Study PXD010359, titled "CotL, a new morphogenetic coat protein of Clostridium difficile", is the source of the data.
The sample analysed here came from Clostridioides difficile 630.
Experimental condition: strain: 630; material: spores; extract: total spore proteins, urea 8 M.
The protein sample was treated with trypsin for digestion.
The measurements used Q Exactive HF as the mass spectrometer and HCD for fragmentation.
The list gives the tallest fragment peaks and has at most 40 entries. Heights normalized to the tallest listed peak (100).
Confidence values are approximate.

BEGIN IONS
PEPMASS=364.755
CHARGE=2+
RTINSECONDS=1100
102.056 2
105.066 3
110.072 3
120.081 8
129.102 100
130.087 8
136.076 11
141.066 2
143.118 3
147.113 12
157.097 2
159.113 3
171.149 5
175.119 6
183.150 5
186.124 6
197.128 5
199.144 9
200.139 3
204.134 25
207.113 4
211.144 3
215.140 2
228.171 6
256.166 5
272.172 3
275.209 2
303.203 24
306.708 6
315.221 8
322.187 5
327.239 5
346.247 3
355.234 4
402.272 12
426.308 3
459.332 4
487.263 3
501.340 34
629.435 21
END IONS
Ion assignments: 147.113 y1 +K | 204.134 y2 +G | 303.203 y3 +V | 402.272 y4 +V | 501.340 y5 +V | 629.435 y6 +K | 315.221 y6^2+ | 228.171 b2 +VK | 327.239 b3 +V | 426.308 b4 +V | 129.102 y1-H2O | 130.087 y1-NH3 | 186.124 y2-H2O | 306.708 y6-NH3^2+ | 211.144 b2-NH3 | 157.097 VG internal | 171.149 VV-CO internal | 199.144 VV internal | 256.166 VVG internal | 355.234 VVVG internal
Suggested sequence: VKVVVGK
Probability correct: 99%
Modifications: none
Theoretical neutral mass: 727.4956 Da
Share of listed intensity explained: 79%
Cleavages seen: 6 of 6
Protein: Phosphoglucosamine mutase (glmM, Q18CL0)
Position in protein: 41-47
Species: Clostridioides difficile
Order not shown by the fragments: none